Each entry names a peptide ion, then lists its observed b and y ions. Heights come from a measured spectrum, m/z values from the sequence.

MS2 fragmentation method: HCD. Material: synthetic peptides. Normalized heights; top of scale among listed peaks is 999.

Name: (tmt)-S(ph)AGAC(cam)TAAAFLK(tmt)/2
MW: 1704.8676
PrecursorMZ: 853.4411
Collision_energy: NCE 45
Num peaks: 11
376.276 999 y1
397.169 180 b1
489.360 430 y2
525.227 80 b3
596.264 110 b4
636.428 250 y3
707.465 210 y4
778.502 130 y5
849.540 60 y6
950.587 40 y7
1110.618 30 y8